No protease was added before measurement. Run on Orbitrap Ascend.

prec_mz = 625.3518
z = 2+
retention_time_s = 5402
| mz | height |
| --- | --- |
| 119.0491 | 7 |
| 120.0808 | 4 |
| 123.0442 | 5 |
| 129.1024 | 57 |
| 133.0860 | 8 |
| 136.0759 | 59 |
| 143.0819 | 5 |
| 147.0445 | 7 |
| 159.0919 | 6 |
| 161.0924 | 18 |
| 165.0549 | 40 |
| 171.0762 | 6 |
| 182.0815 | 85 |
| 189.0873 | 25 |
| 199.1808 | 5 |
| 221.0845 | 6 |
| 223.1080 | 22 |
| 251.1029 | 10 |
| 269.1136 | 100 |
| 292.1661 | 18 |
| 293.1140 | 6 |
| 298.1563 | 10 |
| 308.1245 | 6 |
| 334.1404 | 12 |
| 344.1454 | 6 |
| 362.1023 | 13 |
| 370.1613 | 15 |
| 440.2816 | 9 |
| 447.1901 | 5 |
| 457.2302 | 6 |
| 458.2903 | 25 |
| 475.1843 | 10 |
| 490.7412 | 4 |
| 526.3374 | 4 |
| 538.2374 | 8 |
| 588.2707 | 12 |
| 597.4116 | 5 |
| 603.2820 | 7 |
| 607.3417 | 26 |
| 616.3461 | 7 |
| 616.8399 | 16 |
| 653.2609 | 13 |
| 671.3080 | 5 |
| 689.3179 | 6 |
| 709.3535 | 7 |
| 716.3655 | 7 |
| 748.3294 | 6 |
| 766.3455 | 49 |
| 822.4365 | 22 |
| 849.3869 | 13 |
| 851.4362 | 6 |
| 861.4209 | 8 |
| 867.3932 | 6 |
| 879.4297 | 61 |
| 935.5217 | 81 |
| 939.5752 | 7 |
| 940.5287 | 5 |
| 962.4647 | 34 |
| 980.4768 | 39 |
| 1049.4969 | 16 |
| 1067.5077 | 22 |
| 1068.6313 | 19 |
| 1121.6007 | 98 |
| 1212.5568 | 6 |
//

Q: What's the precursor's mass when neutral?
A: 1248.689 Da, where the mass equals 2 times (m/z − 1.00728).

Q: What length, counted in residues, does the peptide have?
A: A total of 9 residues.

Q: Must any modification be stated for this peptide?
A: Negative.

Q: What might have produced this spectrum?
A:
1) KWLLRLEEY	0.99

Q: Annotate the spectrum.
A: 136.0759 (immonium Y) | 159.0919 (immonium W) | 182.0815 (y1) | 293.1140 (y2-H2O) | 298.1563 (b2-NH3) | 616.3461 (parent-H2O++) | 616.8399 (parent-NH3++) | 709.3535 (y5) | 822.4365 (y6) | 935.5217 (y7) | 939.5752 (b7) | 1068.6313 (b8) | 1121.6007 (y8)
Another precursor seems to contribute: YKMDDLLTSY, 2+, precursor 624.80. Ions: 269.1136 (y2) | 292.1661 (b2) | 370.1613 (y3) | 538.2374 (b4) | 653.2609 (b5) | 766.3455 (b6) | 879.4297 (b7) | 980.4768 (b8) | 1067.5077 (b9)